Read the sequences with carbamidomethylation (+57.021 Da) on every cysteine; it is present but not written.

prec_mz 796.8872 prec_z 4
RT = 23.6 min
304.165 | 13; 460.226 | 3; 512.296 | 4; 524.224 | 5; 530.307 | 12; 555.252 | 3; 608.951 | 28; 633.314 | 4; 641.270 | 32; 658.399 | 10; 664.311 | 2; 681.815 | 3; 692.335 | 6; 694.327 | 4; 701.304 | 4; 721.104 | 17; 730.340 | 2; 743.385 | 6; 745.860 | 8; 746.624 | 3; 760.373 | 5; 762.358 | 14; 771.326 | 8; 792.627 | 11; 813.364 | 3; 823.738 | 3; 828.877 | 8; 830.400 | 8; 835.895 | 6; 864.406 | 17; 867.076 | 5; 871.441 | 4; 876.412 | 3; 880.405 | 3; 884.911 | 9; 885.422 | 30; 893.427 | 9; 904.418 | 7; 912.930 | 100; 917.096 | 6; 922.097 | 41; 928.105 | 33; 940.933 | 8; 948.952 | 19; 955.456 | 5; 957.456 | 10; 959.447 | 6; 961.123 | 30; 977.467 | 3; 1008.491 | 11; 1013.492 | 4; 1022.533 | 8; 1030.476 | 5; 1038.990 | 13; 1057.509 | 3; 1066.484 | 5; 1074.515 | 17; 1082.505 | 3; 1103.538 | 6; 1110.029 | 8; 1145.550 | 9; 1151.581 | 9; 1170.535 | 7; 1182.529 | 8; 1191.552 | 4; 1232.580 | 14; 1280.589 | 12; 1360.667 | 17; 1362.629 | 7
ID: FGVVQGEKEEEKPGFGGEEESNYKQLNR
Certainty: 99%
Formula: C138H210N38O49
Precursor mass error: +2.8 ppm
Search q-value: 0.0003
Residues the ladder does not order: F1-G2, G6-K8, G16-E19, S21-N22, Q25-R28
Peak identities: 912.930 is y16++; 928.105 is y24+++; 885.422 is y23+++; 961.123 is y25+++; 608.951 is y16+++; 1360.667 is b12+; 864.406 is y15++; 762.358 is y13++; 1232.580 is b11+; 304.165 is b3+; 530.307 is y4+; 792.627 is precursor-NH3++++; 658.399 is y5+; 957.456 is b9-NH3+; 1151.581 is y9+; 1022.533 is y8+; 745.860 is y26++++; 1182.529 is b22++; 1170.535 is y20++; 904.418 is y16-NH3++; 1103.538 is b10+; 835.895 is y14++; 512.296 is y4-H2O+

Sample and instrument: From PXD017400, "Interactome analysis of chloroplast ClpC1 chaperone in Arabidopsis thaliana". Sampled organism(s): Arabidopsis thaliana. Conditions of this sample: material: rosette leaf, StrepTactin affinity eluate. Proteolysis was carried out with trypsin. Instrument used: Q Exactive.